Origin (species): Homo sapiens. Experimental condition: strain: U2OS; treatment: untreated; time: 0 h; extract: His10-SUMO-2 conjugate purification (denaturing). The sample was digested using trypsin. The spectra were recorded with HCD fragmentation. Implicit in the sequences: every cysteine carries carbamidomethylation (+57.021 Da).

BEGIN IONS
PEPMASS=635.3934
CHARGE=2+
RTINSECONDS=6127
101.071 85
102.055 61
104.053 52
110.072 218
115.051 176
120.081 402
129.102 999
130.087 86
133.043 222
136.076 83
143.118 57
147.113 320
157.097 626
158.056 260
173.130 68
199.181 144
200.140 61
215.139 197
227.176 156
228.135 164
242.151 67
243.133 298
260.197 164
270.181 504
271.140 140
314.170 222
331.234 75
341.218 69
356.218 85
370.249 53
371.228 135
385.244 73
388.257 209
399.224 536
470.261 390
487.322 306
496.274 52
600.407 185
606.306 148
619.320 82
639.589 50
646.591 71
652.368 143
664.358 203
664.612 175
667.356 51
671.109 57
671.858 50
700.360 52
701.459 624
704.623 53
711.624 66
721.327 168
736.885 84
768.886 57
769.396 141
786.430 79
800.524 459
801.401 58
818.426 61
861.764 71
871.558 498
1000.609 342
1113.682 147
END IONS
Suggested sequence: (carb)-ILEAVTLVQLK
Confidence: 0.99
Modifications: carbamylation on the N-terminus
Molecular formula: C58H104N14O17
Error: +1.5 ppm
Explained intensity: 66%
Bonds covered: 10 of 10
Explained peaks: 129.102 (a1); 157.097 (b1); 701.459 (y6); 399.224 (b3); 270.181 (b2); 871.558 (y8); 800.524 (y7); 470.261 (b4); 1000.609 (y9); 147.113 (y1); 487.322 (y4); 243.133 (internal LE); 314.170 (internal LEA); 388.257 (y3); 215.139 (internal TL); 600.407 (y5); 260.197 (y2); 228.135 (internal VQ); 1113.682 (y10); 652.368 (b6-H2O); 371.228 (a3); 130.087 (y1-NH3); 101.071 (Q immonium); 385.244 (internal AVTL); 341.218 (internal LVQ); 242.151 (internal QL); 200.140 (internal VQ-CO); 102.055 (E immonium)